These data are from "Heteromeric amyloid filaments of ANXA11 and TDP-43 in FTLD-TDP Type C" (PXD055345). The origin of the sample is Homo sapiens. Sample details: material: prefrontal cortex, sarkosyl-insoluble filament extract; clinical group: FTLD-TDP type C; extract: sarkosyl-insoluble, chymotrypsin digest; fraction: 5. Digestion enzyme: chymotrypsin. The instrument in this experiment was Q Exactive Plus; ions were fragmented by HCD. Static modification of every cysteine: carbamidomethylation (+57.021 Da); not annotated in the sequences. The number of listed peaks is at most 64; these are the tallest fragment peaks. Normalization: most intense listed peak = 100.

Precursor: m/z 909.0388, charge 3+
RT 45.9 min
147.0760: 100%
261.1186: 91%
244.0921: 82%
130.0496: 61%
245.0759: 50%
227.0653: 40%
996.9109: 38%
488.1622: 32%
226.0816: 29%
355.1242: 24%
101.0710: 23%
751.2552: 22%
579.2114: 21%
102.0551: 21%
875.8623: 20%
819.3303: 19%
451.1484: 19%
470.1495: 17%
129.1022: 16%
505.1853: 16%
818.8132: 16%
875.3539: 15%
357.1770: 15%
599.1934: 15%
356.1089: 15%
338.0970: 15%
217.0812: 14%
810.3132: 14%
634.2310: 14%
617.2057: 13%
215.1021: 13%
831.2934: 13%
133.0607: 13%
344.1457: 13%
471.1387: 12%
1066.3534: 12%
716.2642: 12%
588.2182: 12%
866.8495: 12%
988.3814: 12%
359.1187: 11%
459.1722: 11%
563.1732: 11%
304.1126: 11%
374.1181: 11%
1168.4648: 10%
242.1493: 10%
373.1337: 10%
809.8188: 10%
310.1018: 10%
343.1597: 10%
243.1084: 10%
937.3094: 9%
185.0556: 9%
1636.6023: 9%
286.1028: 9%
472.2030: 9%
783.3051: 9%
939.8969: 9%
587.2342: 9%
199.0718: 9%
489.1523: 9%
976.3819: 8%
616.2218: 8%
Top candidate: TSDM[+15.9949]QGDGEEQNKEALQDVEDENQ, 99%
Chemical formula: C105H165N31O52S
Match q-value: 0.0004
Organism: Homo sapiens
Measured neutral mass: 2724.095 Da
Interpreted peaks: {"y1": 147.0760, "y2": 261.1186, "y2-NH3": 244.0921, "y1-NH3": 130.0496, "int ED": 245.0759, "int ED-H2O": 227.0653, "b18^2": 996.9109, "y4-NH3": 488.1622, "immonium Q": 101.0710, "b7": 751.2552, "b5": 579.2114, "immonium E": 102.0551, "b16^2 isotope": 875.8623, "b4": 451.1484, "y4": 505.1853, "b15^2": 818.8132, "b16^2": 875.3539, "int LQD": 357.1770, "int EDE-H2O": 356.1089, "int ED-CO": 217.0812, "b15-NH3^2": 810.3132, "y5": 634.2310, "y5-NH3": 617.2057, "int DV": 215.1021, "y7-NH3": 831.2934, "int DVE": 344.1457, "b10": 1066.3534, "y6-NH3": 716.2642, "b16-NH3^2": 866.8495, "b18-NH3^2": 988.3814, "int DEN": 359.1187, "int DVED": 459.1722, "b3": 304.1126, "int EDE": 374.1181, "b21^2": 1168.4648, "int LQ": 242.1493, "y3-NH3": 373.1337, "b15-H2O^2": 809.8188, "int QDV": 343.1597, "y2-H2O": 243.1084, "b9": 937.3094, "b3-H2O": 286.1028, "int QDVE": 472.2030, "b14^2": 783.3051, "y8": 976.3819, "y5-H2O": 616.2218}